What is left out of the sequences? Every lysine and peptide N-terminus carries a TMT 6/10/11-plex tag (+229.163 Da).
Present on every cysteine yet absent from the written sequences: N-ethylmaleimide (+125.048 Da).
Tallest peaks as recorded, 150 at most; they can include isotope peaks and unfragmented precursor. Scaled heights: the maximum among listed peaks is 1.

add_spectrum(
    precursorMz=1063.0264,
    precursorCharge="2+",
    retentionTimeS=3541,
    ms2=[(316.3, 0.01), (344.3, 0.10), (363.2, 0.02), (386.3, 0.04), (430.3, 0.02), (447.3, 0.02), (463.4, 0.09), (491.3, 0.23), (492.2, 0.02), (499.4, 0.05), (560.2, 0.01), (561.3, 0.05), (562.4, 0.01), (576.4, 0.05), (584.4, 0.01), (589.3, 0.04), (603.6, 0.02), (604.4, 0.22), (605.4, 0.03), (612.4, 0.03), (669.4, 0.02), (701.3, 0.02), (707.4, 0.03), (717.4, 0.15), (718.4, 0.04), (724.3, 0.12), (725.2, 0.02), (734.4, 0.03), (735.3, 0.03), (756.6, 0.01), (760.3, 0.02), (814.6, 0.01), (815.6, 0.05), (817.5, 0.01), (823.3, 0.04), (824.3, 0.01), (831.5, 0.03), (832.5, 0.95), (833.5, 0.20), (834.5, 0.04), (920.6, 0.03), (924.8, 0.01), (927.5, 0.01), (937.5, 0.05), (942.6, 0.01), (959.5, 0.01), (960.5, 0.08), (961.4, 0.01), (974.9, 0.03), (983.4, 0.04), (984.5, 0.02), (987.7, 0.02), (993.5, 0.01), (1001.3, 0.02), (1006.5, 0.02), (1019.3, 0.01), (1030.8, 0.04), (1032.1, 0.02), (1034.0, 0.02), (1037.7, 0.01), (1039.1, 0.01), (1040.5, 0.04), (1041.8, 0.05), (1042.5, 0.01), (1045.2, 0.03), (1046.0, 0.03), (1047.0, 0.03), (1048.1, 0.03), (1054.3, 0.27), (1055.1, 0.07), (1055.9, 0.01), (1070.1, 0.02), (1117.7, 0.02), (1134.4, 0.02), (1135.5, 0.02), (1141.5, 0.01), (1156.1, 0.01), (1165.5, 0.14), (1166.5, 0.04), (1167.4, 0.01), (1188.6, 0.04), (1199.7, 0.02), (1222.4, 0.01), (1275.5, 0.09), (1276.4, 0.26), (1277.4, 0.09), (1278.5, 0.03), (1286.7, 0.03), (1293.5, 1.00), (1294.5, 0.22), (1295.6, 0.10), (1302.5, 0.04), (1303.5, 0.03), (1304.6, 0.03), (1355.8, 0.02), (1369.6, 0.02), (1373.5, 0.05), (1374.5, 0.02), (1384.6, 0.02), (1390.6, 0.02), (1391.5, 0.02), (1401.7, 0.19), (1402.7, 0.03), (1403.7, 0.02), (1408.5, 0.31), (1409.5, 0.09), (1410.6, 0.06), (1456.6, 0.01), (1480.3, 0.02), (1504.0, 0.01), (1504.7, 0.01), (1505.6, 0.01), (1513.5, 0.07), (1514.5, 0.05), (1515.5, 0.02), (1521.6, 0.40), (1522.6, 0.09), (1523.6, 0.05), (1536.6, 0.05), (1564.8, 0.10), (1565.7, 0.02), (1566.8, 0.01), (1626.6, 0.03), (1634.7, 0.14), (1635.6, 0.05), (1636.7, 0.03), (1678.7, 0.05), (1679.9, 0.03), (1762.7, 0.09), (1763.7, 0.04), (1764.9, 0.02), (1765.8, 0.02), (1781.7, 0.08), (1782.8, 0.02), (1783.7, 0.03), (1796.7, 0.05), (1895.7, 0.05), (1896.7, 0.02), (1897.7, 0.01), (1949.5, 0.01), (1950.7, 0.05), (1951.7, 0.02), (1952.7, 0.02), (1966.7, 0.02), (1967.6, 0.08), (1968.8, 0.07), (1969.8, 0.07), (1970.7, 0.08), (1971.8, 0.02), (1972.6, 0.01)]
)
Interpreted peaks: 344.3 -> b1, 447.3 -> y4, 463.4 -> a2, 491.3 -> b2, 492.2 -> b2 isotope, 561.3 -> y5, 562.4 -> y5 isotope, 576.4 -> a3, 604.4 -> b3, 605.4 -> b3 isotope, 707.4 -> y6-NH3, 717.4 -> b4, 718.4 -> b4 isotope, 724.3 -> y6, 725.2 -> y6 isotope, 823.3 -> y7, 824.3 -> y7 isotope, 832.5 -> b5, 833.5 -> b5 isotope, 937.5 -> y8, 960.5 -> b6, 961.4 -> b6 isotope, 1054.3 -> prec-H2O^2+, 1165.5 -> y9, 1166.5 -> y9 isotope, 1188.6 -> b7, 1275.5 -> y10-H2O, 1293.5 -> y10, 1294.5 -> y10 isotope, 1302.5 -> b8, 1303.5 -> b8 isotope, 1384.6 -> b9-NH3, 1391.5 -> y11-NH3, 1401.7 -> b9, 1402.7 -> b9 isotope, 1408.5 -> y11, 1409.5 -> y11 isotope, 1521.6 -> y12, 1522.6 -> y12 isotope, 1564.8 -> b10, 1565.7 -> b10 isotope, 1634.7 -> y13, 1635.6 -> y13 isotope, 1678.7 -> b11, 1679.9 -> b11 isotope, 1765.8 -> b12, 1781.7 -> y14, 1782.8 -> y14 isotope
Assignment: NFILDQCNVYNSGQR (prob. 0.99)
Modifications: only the fixed ones
Calculated monoisotopic mass: 2124.0261 Da
Precursor error: +5.7 ppm
Explained intensity: 65%
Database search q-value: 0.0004
Protein match: Heterogeneous nuclear ribonucleoprotein U-like protein 2 (Hnrnpul2, Q00PI9)
Organism: Mus musculus

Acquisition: Organism of origin: Mus musculus. Digestion enzyme: trypsin. Recorded with CID fragmentation (instrument: LTQ Orbitrap Velos). The fragment scans are low resolution (about ±0.5 m/z).